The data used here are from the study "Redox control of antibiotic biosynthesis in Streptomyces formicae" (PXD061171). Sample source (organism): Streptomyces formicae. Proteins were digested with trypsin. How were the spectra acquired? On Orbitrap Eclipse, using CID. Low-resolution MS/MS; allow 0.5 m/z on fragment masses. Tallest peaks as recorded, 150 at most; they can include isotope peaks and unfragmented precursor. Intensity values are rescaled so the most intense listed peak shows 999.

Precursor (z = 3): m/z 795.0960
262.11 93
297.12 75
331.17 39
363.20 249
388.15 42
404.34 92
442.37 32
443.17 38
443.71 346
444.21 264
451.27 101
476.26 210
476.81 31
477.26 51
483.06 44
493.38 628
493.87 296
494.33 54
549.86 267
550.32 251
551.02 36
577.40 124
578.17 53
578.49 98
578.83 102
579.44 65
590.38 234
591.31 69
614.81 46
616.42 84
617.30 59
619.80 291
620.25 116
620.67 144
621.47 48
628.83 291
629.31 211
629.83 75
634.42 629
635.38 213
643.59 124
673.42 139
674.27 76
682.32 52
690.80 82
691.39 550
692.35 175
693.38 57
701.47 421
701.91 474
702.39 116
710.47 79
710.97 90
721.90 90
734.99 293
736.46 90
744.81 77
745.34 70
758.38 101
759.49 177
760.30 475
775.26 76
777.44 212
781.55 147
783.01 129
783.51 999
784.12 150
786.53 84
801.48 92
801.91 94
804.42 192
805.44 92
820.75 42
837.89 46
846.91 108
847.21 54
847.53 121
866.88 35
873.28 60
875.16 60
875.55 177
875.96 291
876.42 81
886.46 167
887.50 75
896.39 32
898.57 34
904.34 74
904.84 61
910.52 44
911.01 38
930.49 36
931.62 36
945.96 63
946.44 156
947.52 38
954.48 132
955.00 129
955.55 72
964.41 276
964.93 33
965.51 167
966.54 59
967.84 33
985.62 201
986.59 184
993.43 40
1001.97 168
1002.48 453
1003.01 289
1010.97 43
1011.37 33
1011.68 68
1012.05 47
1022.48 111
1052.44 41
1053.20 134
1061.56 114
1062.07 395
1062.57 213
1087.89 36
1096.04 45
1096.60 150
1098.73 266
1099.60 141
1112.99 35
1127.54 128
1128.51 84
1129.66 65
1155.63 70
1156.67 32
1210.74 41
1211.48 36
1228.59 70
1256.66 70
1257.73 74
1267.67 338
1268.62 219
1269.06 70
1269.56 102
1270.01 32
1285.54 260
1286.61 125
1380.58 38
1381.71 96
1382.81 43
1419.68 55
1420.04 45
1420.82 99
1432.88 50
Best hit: [+304.2071]-VWPAQVLGTYC[+57.0215]LGGTLTSR, probability 99%
Theoretical neutral mass: 2382.2690 Da
Precursor mass error: -1.2 ppm
Bonds covered: 16 of 18
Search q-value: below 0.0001
Order not shown by the fragments: P3-A4, S18-R19
Peak assignments: {"262.11": "y2", "363.20": "y3", "404.34": "b1", "476.26": "y4", "493.38": "b6++", "577.40": "y5", "590.38": "b2", "591.31": "b2 M+1", "614.81": "y11++", "616.42": "y6-H2O", "628.83": "b9++", "634.42": "y6", "635.38": "y6 M+1", "643.59": "y12++", "673.42": "y7-H2O", "674.27": "y7-H2O M+1", "691.39": "y7", "692.35": "y7 M+1", "701.47": "b10-H2O++", "758.38": "b4", "781.55": "b11-H2O++", "786.53": "y8-H2O", "804.42": "y8", "805.44": "y8 M+1", "846.91": "b12++", "875.55": "b13++", "886.46": "b5", "887.50": "b5 M+1", "954.48": "b15++", "964.41": "y9", "985.62": "b6", "1061.56": "b17++", "1098.73": "b7", "1099.60": "b7 M+1", "1127.54": "y10", "1128.51": "y10 M+1", "1155.63": "b8", "1156.67": "b8 M+1", "1228.59": "y11", "1256.66": "b9", "1285.54": "y12", "1286.61": "y12 M+1", "1419.68": "b10"}